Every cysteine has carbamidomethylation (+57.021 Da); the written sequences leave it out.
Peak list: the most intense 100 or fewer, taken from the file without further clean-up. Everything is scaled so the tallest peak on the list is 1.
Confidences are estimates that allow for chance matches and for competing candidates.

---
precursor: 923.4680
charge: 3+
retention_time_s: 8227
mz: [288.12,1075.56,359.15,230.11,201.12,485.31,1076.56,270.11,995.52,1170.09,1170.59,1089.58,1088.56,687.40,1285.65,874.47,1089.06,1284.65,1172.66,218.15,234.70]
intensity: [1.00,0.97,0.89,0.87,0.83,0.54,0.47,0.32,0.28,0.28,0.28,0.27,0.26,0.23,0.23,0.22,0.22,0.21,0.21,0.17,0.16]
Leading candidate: TVTQYWNESLTELKPQMSFPQLK
How sure: 90%
Molecular formula: C126H194N30O38S
Precursor error: -2.5 ppm
Intensity explained: 59%
Backbone bonds with an ion: 6 of 22
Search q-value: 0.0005
Order not fixed by the main ion series: T1-V2, T3-Q4, N7-K14, P15-F19, P20-K23
Ions assigned:
b2	201.12
int(TQ)	230.11
y4	485.31
y17++	995.52
y9	1075.56
y9 isotope	1076.56
y18++	1088.56
y18++ isotope	1089.06
y19++	1170.09
y19++ isotope	1170.59
y21++	1284.65

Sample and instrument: The sample derives from Caenorhabditis elegans. Sample details: material: whole animals, neuronal proteins labelled by TurboID; genotype: pkc-1(nj3) loss of function; pan-neuronal TurboID; time: young adult; extract: streptavidin-enriched proteins, total peptides. Cleaved with trypsin. These are HCD spectra acquired on Q Exactive HF.